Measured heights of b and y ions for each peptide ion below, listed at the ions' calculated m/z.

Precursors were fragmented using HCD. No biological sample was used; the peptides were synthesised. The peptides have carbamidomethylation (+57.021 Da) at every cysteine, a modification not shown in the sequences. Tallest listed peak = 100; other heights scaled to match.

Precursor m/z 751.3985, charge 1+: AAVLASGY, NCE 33
- 143.081(9) "b2"
- 182.081(12) "y1"
- 239.103(17) "y2"
- 242.150(100) "b3"
- 326.135(14) "y3"
- 355.234(37) "b4"
- 397.172(5) "y4"
- 426.271(9) "b5"
- 510.256(4) "y5"
- 513.303(3) "b6"

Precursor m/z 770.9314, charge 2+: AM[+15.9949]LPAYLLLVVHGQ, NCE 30
- 147.076(21) "y1"
- 219.080(100) "b2"
- 332.164(38) "b3"
- 341.157(29) "y3"
- 440.225(14) "y4"
- 500.254(3) "b5"
- 539.294(17) "y5"
- 605.353(14) "y11^2+"
- 652.378(18) "y6"
- 661.895(13) "y12^2+"
- 663.317(6) "b6"
- 765.462(22) "y7"
- 878.546(17) "y8"
- 1041.609(12) "y9"
- 1112.646(10) "y10"
- 1209.699(61) "y11"
- 1322.783(9) "y12"

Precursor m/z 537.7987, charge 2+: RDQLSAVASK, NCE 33
- 147.113(43) "y1"
- 234.145(74) "y2"
- 272.135(8) "b2"
- 300.659(4) "b5^2+"
- 305.182(40) "y3"
- 336.177(6) "b6^2+"
- 385.711(7) "b7^2+"
- 400.194(6) "b3"
- 404.250(7) "y4"
- 421.230(3) "b8^2+"
- 475.287(3) "y5"
- 513.278(7) "b4"
- 562.320(3) "y6"
- 600.310(14) "b5"
- 671.347(100) "b6"
- 770.416(85) "b7"
- 803.462(1) "y8"
- 841.453(74) "b8"
- 918.489(3) "y9"
- 928.485(32) "b9"

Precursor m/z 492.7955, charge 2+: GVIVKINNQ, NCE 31
- 147.076(24) "y1"
- 157.097(38) "b2"
- 261.119(21) "y2"
- 270.181(37) "b3"
- 375.162(16) "y3"
- 616.341(100) "y5"
- 715.410(80) "y6"
- 828.494(42) "y7"

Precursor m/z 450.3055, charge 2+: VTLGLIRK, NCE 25
- 147.113(3) "y1"
- 201.123(46) "b2"
- 293.705(2) "y5^2+"
- 303.214(4) "y2"
- 350.247(64) "y6^2+"
- 371.229(3) "b4"
- 377.253(3) "b7^2+"
- 400.771(62) "y7^2+"
- 416.298(13) "y3"
- 484.313(2) "b5"
- 529.382(11) "y4"
- 586.404(78) "y5"
- 699.488(100) "y6"
- 753.498(4) "b7"
- 800.535(25) "y7"